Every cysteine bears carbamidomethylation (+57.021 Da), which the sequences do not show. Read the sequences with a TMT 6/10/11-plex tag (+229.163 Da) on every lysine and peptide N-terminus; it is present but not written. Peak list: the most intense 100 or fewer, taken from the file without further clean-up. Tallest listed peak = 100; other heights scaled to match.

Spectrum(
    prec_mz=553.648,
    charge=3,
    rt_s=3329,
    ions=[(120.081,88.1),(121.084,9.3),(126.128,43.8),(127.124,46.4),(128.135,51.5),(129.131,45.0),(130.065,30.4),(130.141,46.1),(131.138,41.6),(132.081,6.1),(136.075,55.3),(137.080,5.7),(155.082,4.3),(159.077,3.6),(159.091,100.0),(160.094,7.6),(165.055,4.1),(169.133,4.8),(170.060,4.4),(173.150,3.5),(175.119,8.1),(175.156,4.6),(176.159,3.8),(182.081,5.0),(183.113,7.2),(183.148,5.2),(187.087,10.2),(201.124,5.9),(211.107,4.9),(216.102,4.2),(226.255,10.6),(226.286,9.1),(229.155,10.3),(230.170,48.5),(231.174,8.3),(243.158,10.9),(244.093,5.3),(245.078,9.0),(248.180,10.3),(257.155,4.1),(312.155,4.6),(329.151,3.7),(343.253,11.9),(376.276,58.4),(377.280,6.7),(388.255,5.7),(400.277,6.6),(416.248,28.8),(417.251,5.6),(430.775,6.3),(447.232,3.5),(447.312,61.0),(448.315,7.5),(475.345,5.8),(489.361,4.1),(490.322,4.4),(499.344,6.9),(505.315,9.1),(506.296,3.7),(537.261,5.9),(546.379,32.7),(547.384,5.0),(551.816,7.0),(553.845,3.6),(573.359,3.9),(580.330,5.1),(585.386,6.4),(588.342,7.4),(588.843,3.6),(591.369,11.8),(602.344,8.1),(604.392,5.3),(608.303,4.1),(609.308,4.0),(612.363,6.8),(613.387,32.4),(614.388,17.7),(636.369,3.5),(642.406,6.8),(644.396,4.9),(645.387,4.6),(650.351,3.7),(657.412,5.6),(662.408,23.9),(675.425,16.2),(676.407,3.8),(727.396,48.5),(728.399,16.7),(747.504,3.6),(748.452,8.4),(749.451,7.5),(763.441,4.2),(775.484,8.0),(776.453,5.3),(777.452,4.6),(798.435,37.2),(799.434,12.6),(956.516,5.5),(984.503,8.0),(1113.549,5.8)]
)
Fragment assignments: 376.276 is y1 +K; 447.312 is y2 +A; 546.379 is y3 +V; 675.425 is y4 +E; 416.248 is b1 +W; 612.363 is b3 +PV; 727.396 is b4 +D; 798.435 is b5 +A; 984.503 is b6 +W; 1113.549 is b7 +E; 657.412 is y4-H2O; 388.255 is a1; 956.516 is a6; 312.155 is int. PVD; 159.091 is imm W; 230.170 is tag ion; 126.128 is reporter ion; 127.124 is reporter ion; 128.135 is reporter ion; 129.131 is reporter ion; 130.141 is reporter ion; 131.138 is reporter ion; 160.094 is imm W iso1; 231.174 is tag ion iso1; 377.280 is y1 iso1; 417.251 is b1 iso1; 448.315 is y2 iso1; 547.384 is y3 iso1; 728.399 is b4 iso1; 799.434 is b5 iso1
Peptide candidates:
1. WPVDAWEVAK	confident, 99%
Monoisotopic mass: 1657.9234 Da
Share of listed intensity explained: 56%
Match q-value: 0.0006
Species: Homo sapiens
Measured neutral mass: 1657.922 Da
Residues the ladder does not order: P2-V3

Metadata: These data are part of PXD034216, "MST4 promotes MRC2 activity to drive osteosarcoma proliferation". The biological material was derived from Homo sapiens. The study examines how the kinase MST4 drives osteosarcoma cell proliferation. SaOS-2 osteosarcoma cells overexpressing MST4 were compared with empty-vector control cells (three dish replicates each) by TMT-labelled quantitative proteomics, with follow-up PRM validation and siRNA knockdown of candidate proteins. Recorded for this sample: strain: SaOS-2; material: osteosarcoma cells; tmt mix: MST4 overexpression and empty vector control, three replicates each. Cleavage enzyme: trypsin. Spectra were recorded on Orbitrap Fusion using HCD fragmentation.